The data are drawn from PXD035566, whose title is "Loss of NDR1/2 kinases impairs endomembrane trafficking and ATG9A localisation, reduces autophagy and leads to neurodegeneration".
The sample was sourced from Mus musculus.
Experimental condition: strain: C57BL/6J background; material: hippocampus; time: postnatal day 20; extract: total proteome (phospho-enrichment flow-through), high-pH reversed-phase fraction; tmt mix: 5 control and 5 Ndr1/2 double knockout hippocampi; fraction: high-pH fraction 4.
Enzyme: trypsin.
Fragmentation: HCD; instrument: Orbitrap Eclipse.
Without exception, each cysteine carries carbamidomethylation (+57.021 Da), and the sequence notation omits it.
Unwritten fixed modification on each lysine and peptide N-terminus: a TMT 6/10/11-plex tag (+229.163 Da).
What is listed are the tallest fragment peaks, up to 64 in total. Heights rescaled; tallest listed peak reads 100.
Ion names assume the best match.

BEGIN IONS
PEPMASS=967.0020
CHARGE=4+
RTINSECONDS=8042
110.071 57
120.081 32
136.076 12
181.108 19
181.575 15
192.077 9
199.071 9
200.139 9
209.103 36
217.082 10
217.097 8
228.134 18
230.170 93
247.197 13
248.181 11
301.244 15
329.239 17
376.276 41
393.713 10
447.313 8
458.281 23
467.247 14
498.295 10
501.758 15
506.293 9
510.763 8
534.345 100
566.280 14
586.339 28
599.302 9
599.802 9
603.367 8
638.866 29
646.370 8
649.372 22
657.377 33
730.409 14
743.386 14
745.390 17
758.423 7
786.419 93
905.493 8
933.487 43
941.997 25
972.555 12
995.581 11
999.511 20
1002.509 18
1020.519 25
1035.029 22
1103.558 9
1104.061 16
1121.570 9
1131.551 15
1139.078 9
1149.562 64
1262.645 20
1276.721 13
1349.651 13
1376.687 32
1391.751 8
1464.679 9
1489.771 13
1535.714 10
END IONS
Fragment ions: y3 534.345, b5 786.419, whole tag 230.170, b8 1149.562, Imm-H 110.071, b6 933.487, y1 376.276, internal-AH 209.103, b4 657.377, b10 1376.687, Imm-F 120.081, y9^2 638.866, b3 586.339, y15^2 941.997, b7 1020.519, b2 458.281, y4 649.372, y17^2 1035.029, b9 1262.645, y16^2 999.511, internal-AH-CO 181.108, internal-LN 228.134, b7-H2O 1002.509, b1 329.239, y18^2+i 1104.061, b8-H2O 1131.551, a1 301.244, y9 1276.721, b11 1489.771, Imm-Y 136.076, internal-SE 217.082, internal-SE-H2O 199.071, internal-LN-CO 200.139, y19^2 1139.078, y18^2 1103.558, a8 1121.570, y10 1391.751, a6 905.493, a5 758.423
Candidates, best first:
* VEQAEFSELNLVAHADGTYAVDMQVLRN[Deamidated]GTK: 98%
Error: +0.5 ppm | Share of listed intensity explained: 80% | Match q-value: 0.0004 | Protein's organism: Mus musculus | Observed mass: 3863.979 Da